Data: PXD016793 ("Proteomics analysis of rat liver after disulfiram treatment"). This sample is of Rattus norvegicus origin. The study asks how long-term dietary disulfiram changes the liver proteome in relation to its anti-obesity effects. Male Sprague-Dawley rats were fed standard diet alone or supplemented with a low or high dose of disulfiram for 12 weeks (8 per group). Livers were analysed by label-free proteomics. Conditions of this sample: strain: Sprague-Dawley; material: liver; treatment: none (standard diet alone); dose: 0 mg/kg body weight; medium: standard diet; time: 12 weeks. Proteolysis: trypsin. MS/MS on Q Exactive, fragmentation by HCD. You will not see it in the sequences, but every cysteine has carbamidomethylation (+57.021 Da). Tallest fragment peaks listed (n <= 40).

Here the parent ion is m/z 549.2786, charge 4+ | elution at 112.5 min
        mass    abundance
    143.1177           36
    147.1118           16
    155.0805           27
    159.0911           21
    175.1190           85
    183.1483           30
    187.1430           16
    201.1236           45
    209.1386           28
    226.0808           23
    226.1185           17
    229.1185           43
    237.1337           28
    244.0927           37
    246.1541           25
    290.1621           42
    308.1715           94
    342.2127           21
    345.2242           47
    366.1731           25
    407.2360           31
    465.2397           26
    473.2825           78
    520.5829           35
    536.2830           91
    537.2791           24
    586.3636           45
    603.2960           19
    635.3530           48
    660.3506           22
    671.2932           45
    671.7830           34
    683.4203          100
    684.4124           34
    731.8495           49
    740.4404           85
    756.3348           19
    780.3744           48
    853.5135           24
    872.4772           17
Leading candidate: GIHVEVPGAEAENLGPLQVAR with a calcium ion in place of two protons (+37.947 Da); the site is not settled, 0.90
Source protein: Electron transfer flavoprotein subunit beta (Etfb, Q68FU3)
Taxon: Rattus norvegicus
Neutral mass: 2193.085 Da
Peak labels:
143.1177: a(2)
155.0805: int. PG
175.1190: y(1)
201.1236: int. VE-CO
209.1386: int. HV-CO
226.1185: int. PGA
229.1185: int. VE
237.1337: int. HV
246.1541: y(2)
290.1621: b(3)-H2O
308.1715: b(3)
342.2127: y(6)++
345.2242: y(3)
407.2360: b(4)
473.2825: y(4)
536.2830: b(5)
586.3636: y(5)
603.2960: y(11)++
635.3530: b(6)
671.2932: b(13)++
683.4203: y(6)
731.8495: y(14)++
740.4404: y(7)
756.3348: b(15)++
780.3744: y(15)++
853.5135: y(8)